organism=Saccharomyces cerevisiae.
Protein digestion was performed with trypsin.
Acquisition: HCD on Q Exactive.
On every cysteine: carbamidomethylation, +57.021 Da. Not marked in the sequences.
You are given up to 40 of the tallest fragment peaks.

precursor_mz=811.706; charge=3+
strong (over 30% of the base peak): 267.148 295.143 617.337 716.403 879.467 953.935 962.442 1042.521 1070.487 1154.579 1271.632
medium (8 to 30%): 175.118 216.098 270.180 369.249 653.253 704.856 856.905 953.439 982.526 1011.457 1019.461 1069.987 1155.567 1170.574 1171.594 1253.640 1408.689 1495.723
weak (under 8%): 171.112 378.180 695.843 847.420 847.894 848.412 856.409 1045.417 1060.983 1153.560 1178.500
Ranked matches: {"FFTNPDSESHTQYYVSNAGIR": "99%"}
Elemental formula: C108H153N29O36
Monoisotopic mass: 2432.1033 Da
Matched intensity: 80%
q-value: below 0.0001
Residues the ladder does not order: P5-D6, S7-E8, S16-I20
Interpreted peaks: internal GI at 171.112; y1 at 175.118; internal TN at 216.098; a2 at 267.148; b2 at 295.143; b3-H2O at 378.180; y6 at 617.337; internal PDSESH at 653.253; y12-H2O 2+ at 695.843; y12 2+ at 704.856; y7 at 716.403; y15-NH3 2+ at 847.894; y15 2+ at 856.409; y15 2+ iso1 at 856.905; y8 at 879.467; y17-H2O 2+ at 953.439; y17-NH3 2+ at 953.935; y17 2+ at 962.442; y18 2+ at 1019.461; y9 at 1042.521; y19-H2O 2+ at 1060.983; y19 2+ at 1069.987; y19 2+ iso1 at 1070.487; y10-NH3 at 1153.560; y10 at 1170.574; y11 at 1271.632; y12 at 1408.689; y13 at 1495.723